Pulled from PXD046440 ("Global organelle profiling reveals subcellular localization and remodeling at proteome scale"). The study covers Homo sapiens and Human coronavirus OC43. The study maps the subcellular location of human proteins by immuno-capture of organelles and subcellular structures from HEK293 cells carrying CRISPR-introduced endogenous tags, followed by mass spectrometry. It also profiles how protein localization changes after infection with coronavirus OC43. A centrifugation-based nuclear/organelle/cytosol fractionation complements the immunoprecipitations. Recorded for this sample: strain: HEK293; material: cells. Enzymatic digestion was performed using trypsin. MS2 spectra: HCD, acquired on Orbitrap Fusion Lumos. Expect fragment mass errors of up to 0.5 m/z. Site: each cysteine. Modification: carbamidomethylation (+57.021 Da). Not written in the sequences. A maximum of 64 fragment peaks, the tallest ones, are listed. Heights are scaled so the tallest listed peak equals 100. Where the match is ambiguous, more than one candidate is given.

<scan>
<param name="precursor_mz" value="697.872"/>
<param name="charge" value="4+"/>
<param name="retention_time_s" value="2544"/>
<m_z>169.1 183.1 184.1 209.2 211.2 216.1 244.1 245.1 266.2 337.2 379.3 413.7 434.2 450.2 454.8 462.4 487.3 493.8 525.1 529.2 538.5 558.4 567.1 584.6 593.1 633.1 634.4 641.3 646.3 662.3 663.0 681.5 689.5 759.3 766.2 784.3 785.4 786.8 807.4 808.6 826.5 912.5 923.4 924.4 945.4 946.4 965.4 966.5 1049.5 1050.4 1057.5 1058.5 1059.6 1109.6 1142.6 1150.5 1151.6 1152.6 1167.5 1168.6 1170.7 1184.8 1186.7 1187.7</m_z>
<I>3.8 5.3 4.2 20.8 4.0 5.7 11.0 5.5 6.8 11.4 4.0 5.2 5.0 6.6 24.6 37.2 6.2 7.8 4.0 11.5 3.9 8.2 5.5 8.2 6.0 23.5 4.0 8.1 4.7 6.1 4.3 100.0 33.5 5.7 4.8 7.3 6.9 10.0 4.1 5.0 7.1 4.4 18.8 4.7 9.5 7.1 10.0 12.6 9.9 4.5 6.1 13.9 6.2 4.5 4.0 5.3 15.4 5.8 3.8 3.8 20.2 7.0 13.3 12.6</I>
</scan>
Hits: {"EPPPAYEPPAPAPLPPPSAPSLQPSRK": "90%"}
Mods: none
Calculated mass: 2787.4596 Da
Cleavages seen: 9 of 26
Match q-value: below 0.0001
Organism: Homo sapiens
Precursor neutral mass: 2787.459 Da
Order not shown by the fragments: E1-P4, A5-E7, P8-A10, P11-A12, P13-L14, P17-A19, P20-Q23, P24-K27
Marked peaks: y13²⁺ at 681.5, y13³⁺ at 454.8, y12²⁺ at 633.1, b2-H2O at 209.2, b23²⁺ at 1151.6, y21-H2O²⁺ at 1058.5, y9-NH3 at 966.5, y4²⁺ at 244.1, y15²⁺ at 786.8, b10 at 1049.5, y11²⁺ at 584.6, b7 at 784.3, y23²⁺ at 1184.8, y4 at 487.3, b10+i at 1050.4, y8 at 912.5, y11 at 1167.5